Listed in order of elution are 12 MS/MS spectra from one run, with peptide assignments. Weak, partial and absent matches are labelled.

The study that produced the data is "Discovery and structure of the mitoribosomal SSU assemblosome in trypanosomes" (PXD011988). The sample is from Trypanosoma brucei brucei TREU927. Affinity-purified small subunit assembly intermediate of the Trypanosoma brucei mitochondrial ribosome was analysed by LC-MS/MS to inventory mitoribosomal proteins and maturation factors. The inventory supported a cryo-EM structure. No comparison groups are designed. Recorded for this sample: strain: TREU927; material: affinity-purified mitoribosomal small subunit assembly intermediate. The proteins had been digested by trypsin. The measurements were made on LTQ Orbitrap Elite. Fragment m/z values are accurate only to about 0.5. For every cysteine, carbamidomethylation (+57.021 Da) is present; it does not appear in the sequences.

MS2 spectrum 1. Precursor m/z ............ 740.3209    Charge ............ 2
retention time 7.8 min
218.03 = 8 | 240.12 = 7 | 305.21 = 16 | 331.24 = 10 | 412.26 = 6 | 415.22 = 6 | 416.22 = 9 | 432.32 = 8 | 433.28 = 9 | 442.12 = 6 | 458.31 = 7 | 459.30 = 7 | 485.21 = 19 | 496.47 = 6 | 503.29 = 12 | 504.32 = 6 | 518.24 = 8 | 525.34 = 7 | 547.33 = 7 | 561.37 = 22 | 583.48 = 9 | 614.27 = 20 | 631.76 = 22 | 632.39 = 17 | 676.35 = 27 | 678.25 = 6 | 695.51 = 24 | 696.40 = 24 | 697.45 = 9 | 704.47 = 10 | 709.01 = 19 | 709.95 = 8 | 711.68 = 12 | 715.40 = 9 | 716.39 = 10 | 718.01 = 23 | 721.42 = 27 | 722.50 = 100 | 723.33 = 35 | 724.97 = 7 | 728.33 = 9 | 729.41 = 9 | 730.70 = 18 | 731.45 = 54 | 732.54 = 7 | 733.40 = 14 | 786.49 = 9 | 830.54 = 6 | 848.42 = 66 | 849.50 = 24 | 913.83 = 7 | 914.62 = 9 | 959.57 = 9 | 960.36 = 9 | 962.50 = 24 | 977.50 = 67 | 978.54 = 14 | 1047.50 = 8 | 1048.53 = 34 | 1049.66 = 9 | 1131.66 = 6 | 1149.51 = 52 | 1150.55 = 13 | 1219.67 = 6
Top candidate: GCLTAEDGN[Deamidated]GAQGTK
Confidence: firm, 99%
Next best: none
Error: -2.4 ppm
Share of listed intensity explained: 55%
Cleavages seen: 11 of 14
Protein match: Methyltransferase type 11 domain-containing protein (Tb08.5H5.90, Q57UL4)
Species: Trypanosoma brucei
Measured neutral mass: 1478.627 Da
Fragment assignments:
  218.03 b2+
  305.21 y3+
  331.24 b3+
  416.22 y4-NH3+
  432.32 b4+
  433.28 y4+
  485.21 b5-H2O+
  503.29 b5+
  504.32 y5+
  561.37 y6+
  614.27 b6-H2O+
  631.76 y13++
  632.39 b6+
  676.35 y7+
  715.40 y8-H2O+
  716.39 y8-NH3+
  729.41 b7-H2O+
  731.45 precursor-H2O++
  733.40 y8+
  830.54 y9-H2O+
  848.42 y9+
  849.50 y9+ M+1
  977.50 y10+
  978.54 y10+ M+1
  1047.50 b11+
  1048.53 y11+
  1049.66 y11+ M+1
  1131.66 y12-H2O+
  1149.51 y12+
  1150.55 y12+ M+1

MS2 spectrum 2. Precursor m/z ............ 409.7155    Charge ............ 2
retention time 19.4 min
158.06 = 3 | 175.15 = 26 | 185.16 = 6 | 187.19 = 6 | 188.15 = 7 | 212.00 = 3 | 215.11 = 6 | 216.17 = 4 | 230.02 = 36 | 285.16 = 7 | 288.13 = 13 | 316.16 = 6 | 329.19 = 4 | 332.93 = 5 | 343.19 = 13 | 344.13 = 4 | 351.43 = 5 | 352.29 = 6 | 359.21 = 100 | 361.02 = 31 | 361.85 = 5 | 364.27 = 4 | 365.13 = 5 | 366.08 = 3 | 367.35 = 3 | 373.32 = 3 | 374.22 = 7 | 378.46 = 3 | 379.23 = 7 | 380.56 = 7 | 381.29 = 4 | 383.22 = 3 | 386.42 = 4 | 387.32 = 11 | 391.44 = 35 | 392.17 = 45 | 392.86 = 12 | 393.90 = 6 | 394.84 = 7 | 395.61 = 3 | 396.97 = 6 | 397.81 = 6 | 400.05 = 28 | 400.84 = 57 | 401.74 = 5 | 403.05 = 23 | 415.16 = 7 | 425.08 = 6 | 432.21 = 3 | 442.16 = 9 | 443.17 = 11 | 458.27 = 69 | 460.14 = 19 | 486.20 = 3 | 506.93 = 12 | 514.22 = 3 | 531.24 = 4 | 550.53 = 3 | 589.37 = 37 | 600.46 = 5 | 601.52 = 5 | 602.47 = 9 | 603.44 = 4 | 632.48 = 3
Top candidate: N[Deamidated]NMVALR
Confidence: tentative, 50%
Next best: NN[Deamidated]MVALR - tentative, 45%
Positional isomers that this scan does not fully resolve.
Protein match: Uncharacterized protein (Tb04.2L9.1360, Q581Q0)
Species: Trypanosoma brucei
Measured neutral mass: 817.416 Da
Fragment assignments for the first candidate:
  158.06 y1-NH3+
  175.15 y1+
  212.00 b2-H2O+
  230.02 b2+
  288.13 y2+
  359.21 y3+
  361.02 b3+
  361.85 b3+ M+1
  400.84 precursor-H2O++
  442.16 b4-H2O+
  443.17 b4-NH3+
  458.27 y4+
  460.14 b4+
  514.22 b5-NH3+
  531.24 b5+
  589.37 y5+

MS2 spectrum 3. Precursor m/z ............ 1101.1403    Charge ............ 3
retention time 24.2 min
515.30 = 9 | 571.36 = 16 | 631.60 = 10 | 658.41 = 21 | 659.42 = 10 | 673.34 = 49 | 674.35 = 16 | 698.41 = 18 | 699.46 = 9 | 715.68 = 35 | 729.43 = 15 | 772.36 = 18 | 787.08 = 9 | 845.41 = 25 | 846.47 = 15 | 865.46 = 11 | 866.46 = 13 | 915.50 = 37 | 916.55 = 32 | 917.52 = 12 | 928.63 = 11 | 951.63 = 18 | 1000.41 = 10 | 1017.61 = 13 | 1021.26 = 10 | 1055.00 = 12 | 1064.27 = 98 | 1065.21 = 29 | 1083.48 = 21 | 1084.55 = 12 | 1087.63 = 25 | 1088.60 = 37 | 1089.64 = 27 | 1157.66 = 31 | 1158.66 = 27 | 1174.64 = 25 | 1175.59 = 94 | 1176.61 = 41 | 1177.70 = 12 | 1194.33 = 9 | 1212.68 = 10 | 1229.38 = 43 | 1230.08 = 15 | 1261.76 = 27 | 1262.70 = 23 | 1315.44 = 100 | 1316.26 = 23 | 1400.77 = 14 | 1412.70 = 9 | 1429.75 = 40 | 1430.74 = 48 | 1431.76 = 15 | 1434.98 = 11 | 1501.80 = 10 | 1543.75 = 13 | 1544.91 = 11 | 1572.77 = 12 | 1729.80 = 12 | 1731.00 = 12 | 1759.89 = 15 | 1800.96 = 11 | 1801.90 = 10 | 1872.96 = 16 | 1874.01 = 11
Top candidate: RSENAN[Deamidated]GDATASPGATAGENPASSGDWASHMQR
Confidence: good, 90%
Next best: none
Error: -2.9 ppm
Share of listed intensity explained: 74%
Cleavages seen: 18 of 32
Protein match: Uncharacterized protein (30M24.380, Q586P5)
Species: Trypanosoma brucei
Measured neutral mass: 3300.399 Da
Fragment assignments:
  571.36 y4+
  631.60 y11++
  658.41 y5+
  659.42 y5+ M+1
  673.34 b6+
  674.35 b6+ M+1
  715.68 y13++
  729.43 y6+
  787.08 b17++
  845.41 b8+
  846.47 b8+ M+1
  865.46 y16++
  915.50 y7+
  951.63 y18++
  1017.61 b10+
  1021.26 b22++
  1064.27 y21++
  1087.63 y9+
  1088.60 b11+
  1089.64 b11+ M+1
  1157.66 b12-H2O+ or y10-NH3+
  1174.64 y10+
  1175.59 b12+
  1176.61 b12+ M+1
  1194.33 b26++
  1229.38 y25++
  1261.76 y11+
  1262.70 y11+ M+1
  1315.44 y27++
  1400.77 b15+
  1412.70 y13-NH3+
  1429.75 y13+
  1434.98 b30++
  1501.80 b16+
  1543.75 y14+
  1544.91 y14+ M+1
  1572.77 b17+
  1729.80 y16+
  1800.96 y17+
  1801.90 y17+ M+1
  1872.96 b20+
  1874.01 b20+ M+1

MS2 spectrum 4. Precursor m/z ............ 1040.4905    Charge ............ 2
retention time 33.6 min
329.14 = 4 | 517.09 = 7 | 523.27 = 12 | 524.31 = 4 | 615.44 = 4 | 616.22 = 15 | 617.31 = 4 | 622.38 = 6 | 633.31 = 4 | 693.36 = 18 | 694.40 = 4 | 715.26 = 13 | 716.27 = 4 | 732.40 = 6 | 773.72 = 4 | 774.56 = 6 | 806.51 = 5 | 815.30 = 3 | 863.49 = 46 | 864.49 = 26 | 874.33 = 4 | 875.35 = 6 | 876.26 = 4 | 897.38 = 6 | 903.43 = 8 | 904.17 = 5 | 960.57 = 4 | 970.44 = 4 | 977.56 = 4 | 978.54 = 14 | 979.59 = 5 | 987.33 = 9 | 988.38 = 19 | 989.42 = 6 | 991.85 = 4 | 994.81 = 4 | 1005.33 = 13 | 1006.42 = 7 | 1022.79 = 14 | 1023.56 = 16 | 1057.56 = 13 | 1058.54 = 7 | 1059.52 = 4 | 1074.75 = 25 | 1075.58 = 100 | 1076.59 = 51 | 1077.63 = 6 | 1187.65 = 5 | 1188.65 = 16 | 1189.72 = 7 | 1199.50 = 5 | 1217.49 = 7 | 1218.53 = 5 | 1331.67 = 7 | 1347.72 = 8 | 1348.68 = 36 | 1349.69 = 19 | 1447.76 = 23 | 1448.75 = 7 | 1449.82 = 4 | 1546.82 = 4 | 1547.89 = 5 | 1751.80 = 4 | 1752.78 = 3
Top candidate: CNSGDVVCLPN[Deamidated]GIAVGHGPR
Confidence: firm, 99%
Next best: none
Error: +1.9 ppm
Share of listed intensity explained: 82%
Cleavages seen: 13 of 19
Protein match: RNA-editing substrate-binding complex 5 protein domain-containing protein (Tb10.389.1910, Q389F5)
Species: Trypanosoma brucei
Measured neutral mass: 2078.966 Da
Fragment assignments:
  329.14 y3+
  517.09 b5-NH3+
  523.27 y5+
  524.31 y5+ M+1
  616.22 b6-NH3+
  617.31 b6-NH3+ M+1
  622.38 y6+
  633.31 b6+
  693.36 y7+
  694.40 y7+ M+1
  715.26 b7-NH3+
  716.27 b7-NH3+ M+1
  732.40 b7+
  806.51 y8+
  863.49 y9+
  864.49 y9+ M+1
  874.33 b8-H2O+
  875.35 b8-NH3+
  876.26 b8-NH3+ M+1
  903.43 y18++
  977.56 a9+
  978.54 y10+
  979.59 y10+ M+1
  987.33 b9-H2O+
  988.38 b9-NH3+
  989.42 b9-NH3+ M+1
  1005.33 b9+
  1006.42 b9+ M+1
  1057.56 y11-H2O+
  1075.58 y11+
  1076.59 y11+ M+1
  1188.65 y12+
  1189.72 y12+ M+1
  1199.50 b11-H2O+
  1217.49 b11+
  1218.53 b11+ M+1
  1331.67 y13-NH3+
  1348.68 y13+
  1349.69 y13+ M+1
  1447.76 y14+
  1448.75 y14+ M+1
  1546.82 y15+
  1547.89 y15+ M+1
  1751.80 b17+
  1752.78 b17+ M+1

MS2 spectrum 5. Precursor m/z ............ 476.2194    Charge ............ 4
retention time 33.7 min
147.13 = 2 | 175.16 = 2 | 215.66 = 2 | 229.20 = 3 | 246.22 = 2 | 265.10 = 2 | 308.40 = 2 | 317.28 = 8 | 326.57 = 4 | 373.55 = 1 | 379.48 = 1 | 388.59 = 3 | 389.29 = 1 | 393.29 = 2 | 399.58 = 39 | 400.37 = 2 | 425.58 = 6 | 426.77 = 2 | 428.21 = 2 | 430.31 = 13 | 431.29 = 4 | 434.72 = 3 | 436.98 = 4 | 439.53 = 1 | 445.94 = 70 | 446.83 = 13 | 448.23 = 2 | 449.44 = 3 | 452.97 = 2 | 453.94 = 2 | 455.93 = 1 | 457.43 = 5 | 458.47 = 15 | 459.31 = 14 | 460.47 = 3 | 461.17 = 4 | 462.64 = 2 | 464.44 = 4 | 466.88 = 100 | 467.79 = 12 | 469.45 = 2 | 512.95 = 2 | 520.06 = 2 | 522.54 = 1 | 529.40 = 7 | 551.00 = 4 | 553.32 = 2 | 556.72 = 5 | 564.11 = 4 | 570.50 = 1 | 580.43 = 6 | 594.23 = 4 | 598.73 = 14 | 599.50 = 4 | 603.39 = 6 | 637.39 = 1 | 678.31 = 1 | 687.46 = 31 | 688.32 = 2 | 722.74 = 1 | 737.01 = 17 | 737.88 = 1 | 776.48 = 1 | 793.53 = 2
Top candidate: not identified
Measured neutral mass: 1900.848 Da

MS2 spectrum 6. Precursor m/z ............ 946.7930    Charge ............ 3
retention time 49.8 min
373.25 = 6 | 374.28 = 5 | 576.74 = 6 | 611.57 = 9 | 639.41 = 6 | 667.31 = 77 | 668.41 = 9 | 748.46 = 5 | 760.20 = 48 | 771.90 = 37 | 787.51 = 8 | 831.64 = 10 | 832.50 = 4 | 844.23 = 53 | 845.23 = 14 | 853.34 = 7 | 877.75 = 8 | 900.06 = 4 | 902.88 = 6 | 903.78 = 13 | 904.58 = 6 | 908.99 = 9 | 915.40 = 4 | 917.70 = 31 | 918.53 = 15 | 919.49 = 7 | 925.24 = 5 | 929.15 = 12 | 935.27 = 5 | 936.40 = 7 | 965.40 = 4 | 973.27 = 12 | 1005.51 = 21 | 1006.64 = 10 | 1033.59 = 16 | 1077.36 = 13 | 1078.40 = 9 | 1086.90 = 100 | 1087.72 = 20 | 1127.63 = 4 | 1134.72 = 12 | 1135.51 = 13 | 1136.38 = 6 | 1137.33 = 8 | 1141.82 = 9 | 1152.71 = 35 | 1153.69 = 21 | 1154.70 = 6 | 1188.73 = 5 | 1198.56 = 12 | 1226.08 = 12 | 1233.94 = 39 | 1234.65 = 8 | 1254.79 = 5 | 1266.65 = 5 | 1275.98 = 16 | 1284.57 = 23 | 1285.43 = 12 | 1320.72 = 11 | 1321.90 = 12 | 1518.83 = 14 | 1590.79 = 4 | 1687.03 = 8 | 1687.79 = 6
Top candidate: HCAAAGVPLQFPAPSSITN[Deamidated]SNCLATPR
Confidence: tentative, 55%
Next best: HCAAAGVPLQFPAPSSITNSN[Deamidated]CLATPR - tentative, 40%
Positional isomers that this scan does not fully resolve.
Protein match: Uncharacterized protein (Tb10.61.0460, Q387T1)
Species: Trypanosoma brucei
Measured neutral mass: 2837.357 Da
Fragment assignments for the first candidate:
  373.25 y3+
  639.41 a7+
  667.31 b7+
  668.41 b7+ M+1
  760.20 y14++
  831.64 y7+
  832.50 y7+ M+1
  844.23 y16++
  853.34 b17++
  877.75 b9+
  903.78 b18++
  917.70 y17++
  1005.51 b10+
  1006.64 b10+ M+1
  1033.59 y9+
  1086.90 y20++
  1134.72 y10+
  1141.82 b22++
  1152.71 b11+
  1153.69 b11+ M+1
  1233.94 b24++
  1284.57 b25++
  1320.72 b13+
  1321.90 b13+ M+1
  1518.83 y14+

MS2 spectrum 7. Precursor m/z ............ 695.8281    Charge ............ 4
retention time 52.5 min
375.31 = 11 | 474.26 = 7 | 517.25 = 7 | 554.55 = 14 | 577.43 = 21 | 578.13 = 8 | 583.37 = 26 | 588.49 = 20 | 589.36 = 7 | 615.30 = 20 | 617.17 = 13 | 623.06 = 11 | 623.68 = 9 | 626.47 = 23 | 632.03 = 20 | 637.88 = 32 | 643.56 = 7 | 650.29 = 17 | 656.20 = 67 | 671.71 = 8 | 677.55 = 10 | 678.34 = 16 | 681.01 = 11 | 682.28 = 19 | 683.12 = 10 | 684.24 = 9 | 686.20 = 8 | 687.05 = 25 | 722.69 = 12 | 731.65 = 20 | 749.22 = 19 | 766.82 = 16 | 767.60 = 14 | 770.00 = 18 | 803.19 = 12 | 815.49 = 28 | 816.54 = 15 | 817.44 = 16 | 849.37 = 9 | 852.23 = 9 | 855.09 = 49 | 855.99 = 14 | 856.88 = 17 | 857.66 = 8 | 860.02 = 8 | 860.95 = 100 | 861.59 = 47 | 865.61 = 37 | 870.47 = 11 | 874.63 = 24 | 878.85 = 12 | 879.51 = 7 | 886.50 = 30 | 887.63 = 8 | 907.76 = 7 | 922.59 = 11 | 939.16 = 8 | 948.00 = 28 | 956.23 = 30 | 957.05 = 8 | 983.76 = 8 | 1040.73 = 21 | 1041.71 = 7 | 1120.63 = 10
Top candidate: SIMDHANTPTSEPLQSFANINVVEK, carrying a calcium ion in place of two protons (+37.947 Da) at an undetermined site
Confidence: good, 90%
Next best: none
Protein match: Pentacotripeptide-repeat region of PRORP domain-containing protein (Tb03.5L5.360, Q580V1)
Species: Trypanosoma brucei
Measured neutral mass: 2779.283 Da
Fragment assignments:
  375.31 y3+
  474.26 y4+
  517.25 y9++
  588.49 y5+
  589.36 y5+ M+1
  766.82 b14++
  815.49 y7+
  816.54 y7+ M+1
  856.88 y15++
  860.95 y23+++
  865.61 b16-H2O++
  870.47 b8+
  874.63 b16++
  886.50 y8+
  887.63 y8+ M+1
  907.76 y16++
  939.16 b17-H2O++
  948.00 b17++
  956.23 y17++
  983.76 b18++
  1040.73 b19++
  1120.63 y10+

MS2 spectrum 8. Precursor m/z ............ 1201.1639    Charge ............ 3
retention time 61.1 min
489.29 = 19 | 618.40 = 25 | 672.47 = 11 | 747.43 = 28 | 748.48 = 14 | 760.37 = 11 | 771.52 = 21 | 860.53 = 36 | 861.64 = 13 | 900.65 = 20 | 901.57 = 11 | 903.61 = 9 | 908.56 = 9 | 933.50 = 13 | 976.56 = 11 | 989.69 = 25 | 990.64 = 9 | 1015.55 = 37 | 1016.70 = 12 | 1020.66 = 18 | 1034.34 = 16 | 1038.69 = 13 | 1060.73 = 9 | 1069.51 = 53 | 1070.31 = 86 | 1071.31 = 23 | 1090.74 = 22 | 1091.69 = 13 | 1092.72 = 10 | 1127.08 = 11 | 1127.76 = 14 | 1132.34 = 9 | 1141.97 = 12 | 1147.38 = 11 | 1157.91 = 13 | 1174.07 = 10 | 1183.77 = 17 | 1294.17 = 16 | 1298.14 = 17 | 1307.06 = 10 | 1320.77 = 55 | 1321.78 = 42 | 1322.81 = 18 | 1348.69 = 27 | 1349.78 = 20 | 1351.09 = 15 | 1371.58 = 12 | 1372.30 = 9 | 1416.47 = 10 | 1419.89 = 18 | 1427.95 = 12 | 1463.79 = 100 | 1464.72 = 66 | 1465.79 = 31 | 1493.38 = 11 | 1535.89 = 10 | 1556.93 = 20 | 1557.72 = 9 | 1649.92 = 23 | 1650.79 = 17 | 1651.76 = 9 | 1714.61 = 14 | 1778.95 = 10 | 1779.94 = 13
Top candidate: RQQMQVEDGEFDPMMEDDVDDTELEEWQR isolated at M+1
Confidence: speculative, 15%
Next best: RQ[Deamidated]QMQVEDGEFDPMMEDDVDDTELEEWQR - speculative, 15%; RQQ[Deamidated]MQVEDGEFDPMMEDDVDDTELEEWQR - speculative, 10%; RQQMQ[Deamidated]VEDGEFDPMMEDDVDDTELEEWQR - speculative, 10%
Measured neutral mass: 3600.470 Da (M+1 peak)
Fragment assignments for the first candidate:
  489.29 y3+
  618.40 y4+
  672.47 b5+
  747.43 y5+
  748.48 y5+ M+1
  771.52 b6+
  860.53 y6+
  861.64 y6+ M+1
  900.65 b7+
  901.57 b7+ M+1
  976.56 b16++
  989.69 y7+
  990.64 y7+ M+1
  1015.55 b8+
  1016.70 b8+ M+1
  1034.34 b17++
  1060.73 y17-H2O++
  1069.51 y17++
  1090.74 y8+
  1127.08 y18++
  1132.34 b19-H2O++
  1320.77 y10+
  1321.78 y10+ M+1
  1348.69 b11+
  1349.78 b11+ M+1
  1351.09 y22++
  1419.89 y11+
  1427.95 b24++
  1463.79 b12+
  1464.72 b12+ M+1
  1556.93 b26++
  1649.92 y13+ or b27++
  1778.95 y14+
  1779.94 y14+ M+1

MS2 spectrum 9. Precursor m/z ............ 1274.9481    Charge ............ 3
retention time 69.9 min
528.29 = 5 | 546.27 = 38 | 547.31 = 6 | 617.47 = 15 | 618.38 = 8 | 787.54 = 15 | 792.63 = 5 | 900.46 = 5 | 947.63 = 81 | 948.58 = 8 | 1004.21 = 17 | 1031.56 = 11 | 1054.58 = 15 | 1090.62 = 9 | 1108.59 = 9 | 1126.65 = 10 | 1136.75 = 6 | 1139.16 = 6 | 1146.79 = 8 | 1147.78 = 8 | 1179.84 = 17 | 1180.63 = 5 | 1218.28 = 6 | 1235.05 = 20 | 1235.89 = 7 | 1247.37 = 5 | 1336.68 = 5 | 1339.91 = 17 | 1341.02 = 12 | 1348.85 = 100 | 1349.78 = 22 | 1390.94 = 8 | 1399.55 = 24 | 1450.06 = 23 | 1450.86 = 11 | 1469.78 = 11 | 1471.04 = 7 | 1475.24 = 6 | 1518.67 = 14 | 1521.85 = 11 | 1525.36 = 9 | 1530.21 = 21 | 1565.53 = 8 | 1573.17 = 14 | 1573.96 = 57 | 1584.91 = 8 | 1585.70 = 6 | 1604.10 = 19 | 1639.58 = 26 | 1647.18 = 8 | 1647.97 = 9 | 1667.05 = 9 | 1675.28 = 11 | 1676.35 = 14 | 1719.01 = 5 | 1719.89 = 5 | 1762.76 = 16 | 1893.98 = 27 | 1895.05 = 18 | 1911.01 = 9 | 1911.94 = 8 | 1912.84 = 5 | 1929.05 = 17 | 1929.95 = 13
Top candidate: GLQSSGFSCTTPIQ[Deamidated]SYTIPVLDEGHDMIGLAPTGSGK
Confidence: good, 85%
Next best: GLQSSGFSCTTPIQSYTIPVLDEGHDMIGLAPTGSGK isolated at M+1 - speculative, 5%
The 1 Da shift has two readings: isotope or deamidation.
Error: +2.5 ppm
Share of listed intensity explained: 62%
Cleavages seen: 16 of 36
Protein match: Probable eukaryotic initiation factor 4A (Tb11.01.0610, Q384E1)
Species: Trypanosoma brucei
Measured neutral mass: 3821.822 Da
Fragment assignments for the first candidate:
  528.29 y6-H2O+
  546.27 y6+
  547.31 y6+ M+1
  617.47 y7+
  787.54 y9+
  900.46 y10+
  947.63 y19++
  1004.21 y20++
  1031.56 y11+
  1054.58 y21++ or b20-H2O++
  1108.59 b11-H2O+
  1126.65 b11+
  1146.79 y12+ or y33+++
  1179.84 y23++
  1336.68 b13+
  1348.85 y26++
  1390.94 y27-H2O++
  1469.78 y15+
  1518.67 b28++
  1530.21 y29++
  1573.96 y30++
  1584.91 y16+
  1604.10 b30++
  1639.58 b31++
  1647.18 y31++
  1667.05 y32-H2O++
  1762.76 y34++
  1893.98 y19+
  1895.05 y19+ M+1

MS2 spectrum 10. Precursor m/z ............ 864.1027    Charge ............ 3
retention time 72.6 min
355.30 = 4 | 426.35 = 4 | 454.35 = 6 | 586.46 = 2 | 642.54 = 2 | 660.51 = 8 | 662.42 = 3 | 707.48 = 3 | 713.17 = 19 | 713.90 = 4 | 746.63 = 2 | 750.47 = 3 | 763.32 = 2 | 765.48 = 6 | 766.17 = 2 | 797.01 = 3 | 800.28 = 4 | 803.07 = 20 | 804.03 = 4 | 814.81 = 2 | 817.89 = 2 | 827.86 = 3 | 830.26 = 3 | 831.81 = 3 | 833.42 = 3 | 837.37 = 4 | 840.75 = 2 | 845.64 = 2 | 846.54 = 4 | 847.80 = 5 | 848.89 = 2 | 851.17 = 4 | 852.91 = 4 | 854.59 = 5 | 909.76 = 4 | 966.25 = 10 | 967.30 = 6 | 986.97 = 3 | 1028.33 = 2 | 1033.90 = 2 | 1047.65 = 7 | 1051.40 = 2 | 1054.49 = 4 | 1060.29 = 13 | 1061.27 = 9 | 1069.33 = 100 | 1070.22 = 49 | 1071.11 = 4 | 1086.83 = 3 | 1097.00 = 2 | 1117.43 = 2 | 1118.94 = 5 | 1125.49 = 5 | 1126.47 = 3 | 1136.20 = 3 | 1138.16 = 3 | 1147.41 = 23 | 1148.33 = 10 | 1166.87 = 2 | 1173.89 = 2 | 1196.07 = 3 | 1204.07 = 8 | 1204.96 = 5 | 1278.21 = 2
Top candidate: ALIGVPEHISFTDLASQLPPSFGR with a calcium ion in place of two protons (+37.947 Da) (unlocalised)
Confidence: tentative, 40%
Next best: none
Measured neutral mass: 2589.286 Da
Fragment assignments:
  355.30 b4+
  454.35 b5+
  662.42 b7-H2O+
  713.17 y19+++
  713.90 y13++
  803.07 y22+++
  845.64 b16++
  966.25 b18++
  1060.29 y19-H2O++
  1069.33 y19++
  1147.41 y21++
  1204.07 y22++

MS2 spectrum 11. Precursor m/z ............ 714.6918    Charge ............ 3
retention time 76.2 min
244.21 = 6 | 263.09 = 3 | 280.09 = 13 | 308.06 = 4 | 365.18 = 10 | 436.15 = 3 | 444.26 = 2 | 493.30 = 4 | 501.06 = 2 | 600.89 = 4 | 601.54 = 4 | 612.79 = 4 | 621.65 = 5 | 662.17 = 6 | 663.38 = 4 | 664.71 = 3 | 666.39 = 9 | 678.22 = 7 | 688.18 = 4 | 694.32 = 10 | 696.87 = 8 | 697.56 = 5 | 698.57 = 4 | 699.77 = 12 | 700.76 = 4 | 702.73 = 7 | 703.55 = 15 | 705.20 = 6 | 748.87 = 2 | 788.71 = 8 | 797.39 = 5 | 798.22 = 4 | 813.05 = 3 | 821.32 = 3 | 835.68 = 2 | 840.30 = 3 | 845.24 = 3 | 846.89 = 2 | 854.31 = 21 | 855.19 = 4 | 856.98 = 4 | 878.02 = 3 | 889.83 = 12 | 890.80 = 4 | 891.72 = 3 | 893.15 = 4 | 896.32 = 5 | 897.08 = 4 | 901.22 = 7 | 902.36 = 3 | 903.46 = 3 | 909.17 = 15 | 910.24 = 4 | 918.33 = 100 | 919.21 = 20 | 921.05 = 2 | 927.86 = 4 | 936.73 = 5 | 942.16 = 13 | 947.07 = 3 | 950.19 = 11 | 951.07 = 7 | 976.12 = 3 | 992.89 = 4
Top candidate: CFGALNADILQISSLTGVPK with a calcium ion in place of two protons (+37.947 Da) (unlocalised)
Confidence: good, 90%
Next best: none
Protein match: Uncharacterized protein (Tb06.26G9.580, Q587C2)
Species: Trypanosoma brucei
Measured neutral mass: 2141.054 Da
Fragment assignments:
  244.21 y2+
  280.09 a2+
  365.18 b3+
  436.15 b4+
  854.31 y16++
  889.83 y17++
  909.17 y18-H2O++
  918.33 y18++
  950.19 b18++

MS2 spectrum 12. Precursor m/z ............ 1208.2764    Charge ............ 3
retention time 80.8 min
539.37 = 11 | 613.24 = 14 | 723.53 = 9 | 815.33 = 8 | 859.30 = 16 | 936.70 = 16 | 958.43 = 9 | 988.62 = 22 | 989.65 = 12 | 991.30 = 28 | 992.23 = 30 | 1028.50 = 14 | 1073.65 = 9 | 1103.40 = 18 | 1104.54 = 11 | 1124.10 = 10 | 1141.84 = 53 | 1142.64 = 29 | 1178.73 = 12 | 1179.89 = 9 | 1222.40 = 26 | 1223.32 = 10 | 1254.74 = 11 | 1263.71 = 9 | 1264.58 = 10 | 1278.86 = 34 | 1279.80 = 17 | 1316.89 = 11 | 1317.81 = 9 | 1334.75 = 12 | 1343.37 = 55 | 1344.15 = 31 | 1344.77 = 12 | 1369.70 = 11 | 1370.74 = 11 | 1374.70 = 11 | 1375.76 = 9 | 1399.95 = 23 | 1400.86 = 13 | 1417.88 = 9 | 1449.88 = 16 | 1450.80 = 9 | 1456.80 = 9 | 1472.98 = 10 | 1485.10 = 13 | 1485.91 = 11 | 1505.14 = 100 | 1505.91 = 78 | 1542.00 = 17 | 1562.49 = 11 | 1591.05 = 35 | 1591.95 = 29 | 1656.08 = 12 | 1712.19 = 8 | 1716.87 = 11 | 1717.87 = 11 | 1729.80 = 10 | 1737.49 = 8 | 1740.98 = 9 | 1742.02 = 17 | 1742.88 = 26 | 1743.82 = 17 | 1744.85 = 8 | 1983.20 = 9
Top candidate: VVLEGDPLIELPVTGAEGDPFVHCGEILLM[Oxidation]DNR isolated at M+2
Confidence: tentative, 45%
Next best: VVLEGDPLIELPVTGAEGDPFVHCGEILLM[Oxidation]DN[Deamidated]R isolated at M+1 - tentative, 40%
The 1 Da shift has two readings: isotope or deamidation.
Protein match: Fungal lipase-type domain-containing protein (Tb09.211.4580, Q38D50)
Species: Trypanosoma brucei
Measured neutral mass: 3621.807 Da (M+2 peak)
Fragment assignments for the first candidate:
  613.24 b6+
  815.33 y22+++
  936.70 b9+ or y16-NH3++
  1073.65 y19++
  1124.10 y20++
  1141.84 y31+++
  1178.73 b11+
  1179.89 b11+ M+1
  1222.40 y22++
  1278.86 y23++
  1343.37 y24++
  1374.70 b13+
  1375.76 b13+ M+1
  1399.95 y25++
  1505.14 y27++
  1562.49 y28++
  1591.05 y29++
  1712.19 y31++
  1716.87 y14+
  1717.87 y14+ M+1